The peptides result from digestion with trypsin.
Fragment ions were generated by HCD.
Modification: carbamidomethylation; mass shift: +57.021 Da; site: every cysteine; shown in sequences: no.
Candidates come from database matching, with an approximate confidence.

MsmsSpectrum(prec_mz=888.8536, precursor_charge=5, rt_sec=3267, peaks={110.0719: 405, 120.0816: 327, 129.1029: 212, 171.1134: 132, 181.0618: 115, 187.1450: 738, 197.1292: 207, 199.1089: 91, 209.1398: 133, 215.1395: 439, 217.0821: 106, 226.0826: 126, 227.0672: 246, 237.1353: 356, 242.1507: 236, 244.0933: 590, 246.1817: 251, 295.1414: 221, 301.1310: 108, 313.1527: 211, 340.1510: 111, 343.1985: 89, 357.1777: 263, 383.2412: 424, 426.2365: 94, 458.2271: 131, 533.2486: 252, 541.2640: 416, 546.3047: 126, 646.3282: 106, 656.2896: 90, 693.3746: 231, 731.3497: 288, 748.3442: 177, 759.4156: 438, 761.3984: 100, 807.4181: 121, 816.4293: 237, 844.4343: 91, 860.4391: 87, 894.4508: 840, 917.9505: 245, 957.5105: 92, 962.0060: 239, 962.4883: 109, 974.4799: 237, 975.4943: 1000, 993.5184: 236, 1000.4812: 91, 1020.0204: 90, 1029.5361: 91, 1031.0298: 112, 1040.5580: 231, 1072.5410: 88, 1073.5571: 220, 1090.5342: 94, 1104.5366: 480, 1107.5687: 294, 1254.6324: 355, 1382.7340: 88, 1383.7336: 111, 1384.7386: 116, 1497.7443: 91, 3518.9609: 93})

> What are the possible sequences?
NFRDLLTDEPFSRQDIITLQDPTNLDKFNVSNFYHVK
Estimated probability: 0.99

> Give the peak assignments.
246.1817,y(2)
383.2412,y(3)
546.3047,y(4)
693.3746,y(5)
807.4181,y(6)
894.4508,y(7)
993.5184,y(8)
1107.5687,y(9)
1254.6324,y(10)
1382.7340,y(11)
1497.7443,y(12)
962.0060,y(16) 2+
533.2486,b(4)
646.3282,b(5)
759.4156,b(6)
975.4943,b(8)
1104.5366,b(9)
860.4391,b(14) 2+
917.9505,b(15) 2+
974.4799,b(16) 2+
1031.0298,b(17) 2+
129.1029,y(1)-H2O
1090.5342,y(9)-NH3
1072.5410,b(18)-H2O 2+
171.1134,int PT-CO
187.1450,int LT-CO
197.1292,int LT-H2O
199.1089,int PT
209.1398,int HV-CO
215.1395,int LT
217.0821,int TD
237.1353,int HV
242.1507,int LQ
244.0933,int QD
295.1414,int PTN-H2O
301.1310,int YH
313.1527,int PTN
343.1985,int TLQ
357.1777,int QDI
426.2365,int PTNL
458.2271,int TLQD
541.2640,int PTNLD
731.3497,int PFSRQD
110.0719,Imm-H
120.0816,Imm-F
1383.7336,y(11) isotope
1384.7386,y(11) 2nd isotope